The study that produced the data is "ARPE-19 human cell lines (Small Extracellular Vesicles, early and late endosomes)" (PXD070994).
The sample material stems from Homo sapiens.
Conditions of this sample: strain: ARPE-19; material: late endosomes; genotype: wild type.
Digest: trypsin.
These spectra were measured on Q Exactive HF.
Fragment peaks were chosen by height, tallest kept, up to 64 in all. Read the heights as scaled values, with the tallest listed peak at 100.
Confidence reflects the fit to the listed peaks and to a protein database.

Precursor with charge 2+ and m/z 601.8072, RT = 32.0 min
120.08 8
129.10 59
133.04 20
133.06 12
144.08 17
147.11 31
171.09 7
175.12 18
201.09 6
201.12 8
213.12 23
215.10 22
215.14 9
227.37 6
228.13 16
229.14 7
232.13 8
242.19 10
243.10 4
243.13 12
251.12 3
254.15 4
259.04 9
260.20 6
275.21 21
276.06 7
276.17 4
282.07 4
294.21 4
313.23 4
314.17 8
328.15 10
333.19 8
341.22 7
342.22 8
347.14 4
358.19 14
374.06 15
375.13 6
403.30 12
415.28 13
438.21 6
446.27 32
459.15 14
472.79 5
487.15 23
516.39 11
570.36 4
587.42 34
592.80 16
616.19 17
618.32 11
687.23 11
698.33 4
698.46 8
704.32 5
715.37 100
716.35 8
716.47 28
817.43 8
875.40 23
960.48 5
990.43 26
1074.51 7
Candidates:
1. C(pyrocam)DDLEALKKK [75%]
Neutral mass: 1201.600 Da
Assigned peaks:
* 129.10 = y1-H2O
* 587.42 = y5
* 147.11 = y1
* 716.47 = y6
* 487.15 = b4
* 275.21 = y2
* 616.19 = b5
* 592.80 = precursor-H2O++
* 374.06 = b3
* 459.15 = a4
* 415.28 = y7++
* 403.30 = y3
* 687.23 = b6
* 516.39 = y4
* 259.04 = b2
* 698.46 = y6-H2O
* 314.17 = internal LEA
* 472.79 = y8++
* 294.21 = y5++
* 313.23 = internal ALK